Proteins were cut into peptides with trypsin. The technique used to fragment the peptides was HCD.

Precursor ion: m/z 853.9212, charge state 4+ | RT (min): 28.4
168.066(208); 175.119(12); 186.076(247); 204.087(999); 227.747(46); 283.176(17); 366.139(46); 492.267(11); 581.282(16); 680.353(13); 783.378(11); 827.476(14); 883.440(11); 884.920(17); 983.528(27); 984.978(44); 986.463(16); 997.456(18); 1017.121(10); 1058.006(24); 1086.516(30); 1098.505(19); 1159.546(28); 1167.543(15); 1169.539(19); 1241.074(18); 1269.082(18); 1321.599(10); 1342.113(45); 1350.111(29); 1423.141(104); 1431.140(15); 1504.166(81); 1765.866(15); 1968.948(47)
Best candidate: KVLDGLTASSPGSGSSSGSNSGGAGSGSVHPGGTAGVLR
Certainty: 60%
Competing matches: something else, probability 40%
Precursor neutral mass: 3411.656 Da
Fragment annotation: {"175.12": "y1", "827.48": "y9", "1968.95": "y23", "984.98": "y23 2+", "986.46": "y35 3+", "1342.11": "b31 2+"}